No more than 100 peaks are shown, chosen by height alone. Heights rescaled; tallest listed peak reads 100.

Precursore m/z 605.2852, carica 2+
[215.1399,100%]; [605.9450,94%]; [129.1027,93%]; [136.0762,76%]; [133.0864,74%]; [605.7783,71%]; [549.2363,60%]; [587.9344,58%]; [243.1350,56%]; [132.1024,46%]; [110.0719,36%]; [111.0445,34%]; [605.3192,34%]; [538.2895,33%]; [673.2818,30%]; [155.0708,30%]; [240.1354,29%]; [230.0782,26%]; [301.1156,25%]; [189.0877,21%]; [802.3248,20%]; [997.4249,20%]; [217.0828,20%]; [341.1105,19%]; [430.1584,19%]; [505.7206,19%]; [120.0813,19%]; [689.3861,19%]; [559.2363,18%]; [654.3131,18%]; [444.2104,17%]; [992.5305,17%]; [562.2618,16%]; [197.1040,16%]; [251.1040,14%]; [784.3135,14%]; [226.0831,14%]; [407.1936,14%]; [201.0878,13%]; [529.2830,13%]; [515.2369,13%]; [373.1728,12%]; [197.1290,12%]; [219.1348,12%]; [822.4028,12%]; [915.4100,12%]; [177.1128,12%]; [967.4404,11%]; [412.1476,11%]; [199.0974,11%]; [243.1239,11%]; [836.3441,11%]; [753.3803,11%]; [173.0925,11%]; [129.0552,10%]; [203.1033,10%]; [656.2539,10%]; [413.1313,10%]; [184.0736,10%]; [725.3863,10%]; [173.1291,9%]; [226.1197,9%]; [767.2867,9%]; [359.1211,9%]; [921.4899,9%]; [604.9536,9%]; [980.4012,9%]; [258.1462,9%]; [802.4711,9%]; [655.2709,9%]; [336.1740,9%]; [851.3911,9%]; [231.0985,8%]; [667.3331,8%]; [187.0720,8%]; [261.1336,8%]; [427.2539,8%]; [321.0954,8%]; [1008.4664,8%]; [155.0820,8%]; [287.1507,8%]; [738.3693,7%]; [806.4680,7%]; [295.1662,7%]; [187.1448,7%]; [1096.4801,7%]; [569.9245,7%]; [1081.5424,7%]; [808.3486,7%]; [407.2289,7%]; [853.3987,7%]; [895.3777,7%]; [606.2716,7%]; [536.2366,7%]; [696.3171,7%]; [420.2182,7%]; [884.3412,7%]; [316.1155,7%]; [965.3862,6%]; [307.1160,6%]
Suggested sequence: IENDAEKDYL (0.99)
PTMs: none
Calculated mass: 1208.5561 Da
Explained intensity: 26%
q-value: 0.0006
Protein match: Harmonin (USH1C, Q9Y6N9)
Protein's organism: Homo sapiens
Precursor neutral mass: 1208.556 Da
Order not fixed by the main ion series: K7-D8
What each peak is: y1 at 132.1024, imm. Y at 136.0762, a2 at 215.1399, b2 at 243.1350, y2 at 295.1662, internal NDA at 301.1156, internal DAE at 316.1155, internal END-H2O at 341.1105, internal END at 359.1211, internal EKD at 373.1728, internal KDY at 407.1936, internal ENDA at 430.1584, internal DAEK at 444.2104, internal EKDY at 536.2366, y4 at 538.2895, y5 at 667.3331, y6 at 738.3693, y7 at 853.3987, b8 at 915.4100, y8 at 967.4404, y9 at 1096.4801

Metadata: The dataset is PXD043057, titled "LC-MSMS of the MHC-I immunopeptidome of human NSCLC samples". Species sampled: Homo sapiens. The sample: material: lung tumor tissue; clinical group: non-small cell lung carcinoma; extract: MHC class I immunoprecipitation (W6/32), eluted peptides. Undigested sample; no protease applied. The spectra were recorded on orbitrap.